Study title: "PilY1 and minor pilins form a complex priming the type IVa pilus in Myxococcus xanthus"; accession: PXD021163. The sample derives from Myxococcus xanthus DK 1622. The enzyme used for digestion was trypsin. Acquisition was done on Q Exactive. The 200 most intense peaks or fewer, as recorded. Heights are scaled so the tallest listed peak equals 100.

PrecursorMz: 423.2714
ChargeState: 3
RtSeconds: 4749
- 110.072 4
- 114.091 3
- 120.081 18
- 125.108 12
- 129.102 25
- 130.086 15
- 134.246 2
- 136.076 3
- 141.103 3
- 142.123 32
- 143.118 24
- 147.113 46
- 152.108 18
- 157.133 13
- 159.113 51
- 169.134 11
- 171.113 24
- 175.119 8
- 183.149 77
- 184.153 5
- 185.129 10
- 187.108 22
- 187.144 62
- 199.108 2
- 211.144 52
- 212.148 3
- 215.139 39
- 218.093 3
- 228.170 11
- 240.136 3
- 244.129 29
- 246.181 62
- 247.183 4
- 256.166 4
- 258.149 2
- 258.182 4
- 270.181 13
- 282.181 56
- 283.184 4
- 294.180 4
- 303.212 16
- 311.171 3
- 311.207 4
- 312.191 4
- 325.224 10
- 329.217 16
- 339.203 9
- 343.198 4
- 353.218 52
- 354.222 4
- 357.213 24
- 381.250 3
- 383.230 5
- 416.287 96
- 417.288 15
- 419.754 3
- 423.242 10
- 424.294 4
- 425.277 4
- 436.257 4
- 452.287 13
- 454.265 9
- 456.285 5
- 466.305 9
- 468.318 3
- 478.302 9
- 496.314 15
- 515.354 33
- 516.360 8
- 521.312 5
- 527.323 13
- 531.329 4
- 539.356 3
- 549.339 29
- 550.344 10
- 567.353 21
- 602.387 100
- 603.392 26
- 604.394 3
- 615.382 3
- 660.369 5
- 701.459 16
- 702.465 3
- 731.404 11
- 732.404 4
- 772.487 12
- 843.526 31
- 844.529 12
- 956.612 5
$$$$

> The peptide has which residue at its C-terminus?
K, lysine.

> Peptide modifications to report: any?
None to report.

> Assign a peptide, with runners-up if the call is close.
LTPLAAVSVGIVK
How sure: near certain, 99%

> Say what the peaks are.
147.113 y1; 246.181 y2; 416.287 y4; 515.354 y5; 258.182 y5^2; 602.387 y6; 701.459 y7; 772.487 y8; 843.526 y9; 956.612 y10; 215.139 b2; 312.191 b3; 425.277 b4; 496.314 b5; 567.353 b6; 129.102 y1-H2O; 130.086 y1-NH3; 228.170 y2-H2O; 294.180 b3-H2O; 478.302 b5-H2O; 549.339 b6-H2O; 187.144 a2; 468.318 a5; 539.356 a6; 143.118 AV-CO internal; 157.133 LA-CO internal; 159.113 VS-CO internal; 171.113 AV internal; 183.149 PL-CO internal; 185.129 LA internal; 187.108 VS internal; 199.108 TP internal; 211.144 PL internal; 244.129 SVG internal; 256.166 LAA internal; 270.181 VGI internal; 282.181 PLA internal; 343.198 VSVG internal; 353.218 PLAA internal; 357.213 AVSV internal; 383.230 TPLA internal; 452.287 PLAAV internal; 184.153 PL-CO internal M+1; 212.148 PL internal M+1; 247.183 y2 M+1; 283.184 PLA internal M+1; 354.222 PLAA internal M+1; 417.288 y4 M+1; 516.360 y5 M+1; 550.344 b6-H2O M+1; 603.392 y6 M+1; 604.394 y6 M+2; 702.465 y7 M+1; 844.529 y9 M+1

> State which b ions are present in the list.
b2, b3, b4, b5 and b6.

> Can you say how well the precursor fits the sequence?
The calculated m/z is 423.2710, so the error is +1.0 ppm.

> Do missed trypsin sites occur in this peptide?
Zero.

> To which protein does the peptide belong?
Ribonuclease PH (rph, Q1DAT4), residues 156 to 168.